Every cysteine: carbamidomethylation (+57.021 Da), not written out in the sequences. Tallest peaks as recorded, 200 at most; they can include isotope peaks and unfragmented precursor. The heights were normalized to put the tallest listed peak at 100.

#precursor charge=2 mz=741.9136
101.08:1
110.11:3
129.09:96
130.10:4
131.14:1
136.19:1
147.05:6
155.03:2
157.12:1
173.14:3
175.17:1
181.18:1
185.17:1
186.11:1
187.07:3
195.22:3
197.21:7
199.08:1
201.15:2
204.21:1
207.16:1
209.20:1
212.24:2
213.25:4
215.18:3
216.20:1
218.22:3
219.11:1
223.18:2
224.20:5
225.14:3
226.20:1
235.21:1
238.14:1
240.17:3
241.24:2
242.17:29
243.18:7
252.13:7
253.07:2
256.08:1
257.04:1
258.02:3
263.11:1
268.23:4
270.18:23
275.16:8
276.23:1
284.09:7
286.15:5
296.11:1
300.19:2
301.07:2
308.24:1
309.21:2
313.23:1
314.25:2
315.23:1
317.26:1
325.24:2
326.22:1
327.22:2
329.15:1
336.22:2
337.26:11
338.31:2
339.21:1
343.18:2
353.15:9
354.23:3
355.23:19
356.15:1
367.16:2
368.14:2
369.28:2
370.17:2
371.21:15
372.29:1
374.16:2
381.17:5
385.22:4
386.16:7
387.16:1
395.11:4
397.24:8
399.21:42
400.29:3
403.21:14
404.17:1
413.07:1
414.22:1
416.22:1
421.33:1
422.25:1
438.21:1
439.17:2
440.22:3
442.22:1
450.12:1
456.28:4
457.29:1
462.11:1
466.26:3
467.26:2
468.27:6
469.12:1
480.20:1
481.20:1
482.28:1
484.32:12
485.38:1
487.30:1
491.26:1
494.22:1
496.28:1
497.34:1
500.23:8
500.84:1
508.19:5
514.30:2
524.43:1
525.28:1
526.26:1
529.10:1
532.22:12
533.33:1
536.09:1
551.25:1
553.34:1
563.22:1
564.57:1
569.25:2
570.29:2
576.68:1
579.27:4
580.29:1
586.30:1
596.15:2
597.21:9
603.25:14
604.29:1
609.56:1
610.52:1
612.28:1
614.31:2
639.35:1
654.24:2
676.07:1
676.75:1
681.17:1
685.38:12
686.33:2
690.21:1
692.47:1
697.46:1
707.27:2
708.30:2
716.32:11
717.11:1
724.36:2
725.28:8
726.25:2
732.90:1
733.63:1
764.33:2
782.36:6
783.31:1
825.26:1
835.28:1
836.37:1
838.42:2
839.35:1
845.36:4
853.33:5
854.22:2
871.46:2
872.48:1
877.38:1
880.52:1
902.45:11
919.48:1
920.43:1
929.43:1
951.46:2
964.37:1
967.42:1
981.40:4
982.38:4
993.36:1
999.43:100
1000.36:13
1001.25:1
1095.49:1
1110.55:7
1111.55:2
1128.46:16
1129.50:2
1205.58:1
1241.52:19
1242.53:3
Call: IKLEPGELAEQGAK - 0.99
Modified residues: none; Chemical formula: C65H111N17O22; Calculated mass: 1481.8090 Da; Intensity explained: 55%; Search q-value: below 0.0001; From protein: Uncharacterized protein (SPN3US_0225, G5DEW8); Position in protein: 118-131; Measured neutral mass: 1481.813 Da
Ion assignments: y1 +K (147.05); y2 +A (218.22); y3 +G (275.16); y4 +Q (403.21); y5 +E (532.22); y6 +A (603.25); y7 +L (716.32); y8 +E (845.36); y9 +G (902.45); y10 +P (999.43); y10(2+) (500.23); y11 +E (1128.46); y12 +L (1241.52); y13(2+) +K (685.38); b2 +IK (242.17); b3 +L (355.23); b4 +E (484.32); y1-H2O (129.09); y2-NH3 (201.15); y3-NH3 (258.02); y4-H2O (385.22); y4-NH3 (386.16); y5-H2O (514.30); y10-H2O (981.40); y11-H2O (1110.55); b2-H2O (224.20); b3-H2O (337.26); b4-H2O (466.26); a3 (327.22); a4 (456.28); b3+i (356.15); y4-NH3+i (387.16); y4+i (404.17); b4+i (485.38); y5+i (533.33); y6+i (604.29); y10+i (1000.36); y11-H2O+i (1111.55); y11+i (1129.50); y12+i (1242.53)

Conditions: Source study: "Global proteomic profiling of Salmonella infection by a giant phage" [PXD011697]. Sample species: Salmonella phage SPN3US. Sample details: material: cells; medium: M9CA medium with glucose. Enzyme used for proteolysis: trypsin. Mass spectrometer: Orbitrap Fusion Lumos. Fragment m/z values are accurate only to about 0.5.